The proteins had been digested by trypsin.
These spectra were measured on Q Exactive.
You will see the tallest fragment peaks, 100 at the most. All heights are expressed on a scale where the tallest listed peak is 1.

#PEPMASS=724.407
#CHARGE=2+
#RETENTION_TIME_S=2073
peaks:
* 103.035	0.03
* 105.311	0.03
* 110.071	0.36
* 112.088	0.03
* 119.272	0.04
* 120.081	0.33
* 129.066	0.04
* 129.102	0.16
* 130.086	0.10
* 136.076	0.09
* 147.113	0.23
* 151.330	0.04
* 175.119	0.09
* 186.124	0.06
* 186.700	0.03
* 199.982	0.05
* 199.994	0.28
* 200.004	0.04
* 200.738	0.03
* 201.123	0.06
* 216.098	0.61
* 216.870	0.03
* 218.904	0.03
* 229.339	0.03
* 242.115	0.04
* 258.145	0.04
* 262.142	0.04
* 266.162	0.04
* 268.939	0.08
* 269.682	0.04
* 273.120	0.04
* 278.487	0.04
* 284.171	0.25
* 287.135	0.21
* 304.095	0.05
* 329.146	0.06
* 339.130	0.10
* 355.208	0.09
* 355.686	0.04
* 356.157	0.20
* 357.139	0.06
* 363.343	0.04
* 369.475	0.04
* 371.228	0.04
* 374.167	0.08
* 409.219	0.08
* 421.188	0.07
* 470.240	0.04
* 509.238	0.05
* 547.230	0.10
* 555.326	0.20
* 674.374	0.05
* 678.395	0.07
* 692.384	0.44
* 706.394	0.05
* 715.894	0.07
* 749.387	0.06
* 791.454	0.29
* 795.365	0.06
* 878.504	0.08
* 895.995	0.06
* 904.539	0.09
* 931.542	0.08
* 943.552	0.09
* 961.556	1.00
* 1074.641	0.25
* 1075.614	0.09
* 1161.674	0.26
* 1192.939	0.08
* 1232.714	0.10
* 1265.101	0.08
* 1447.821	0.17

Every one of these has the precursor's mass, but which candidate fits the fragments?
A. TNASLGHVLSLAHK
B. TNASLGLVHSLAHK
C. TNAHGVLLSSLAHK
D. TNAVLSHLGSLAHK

The peptide is TNASLGLVHSLAHK (B).

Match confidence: 99%
Marked peaks:
mz,ion
961.556,y9+
216.098,b2+
692.384,y6+
110.071,immonium H
791.454,y7+
1161.674,y11+
1074.641,y10+
284.171,y2+
147.113,y1+
287.135,b3+
555.326,y5+
356.157,b4-H2O+
129.102,y1-H2O+
130.086,y1-NH3+
1232.714,y12+
355.208,y3+
943.552,y9-H2O+
904.539,y8+
409.219,internal HSLA
374.167,b4+
715.894,parent-NH3++
357.139,b4-NH3+
201.123,internal SL
674.374,y6-H2O+
273.120,internal NAS
258.145,internal SLG
266.162,y2-H2O+
371.228,internal SLGL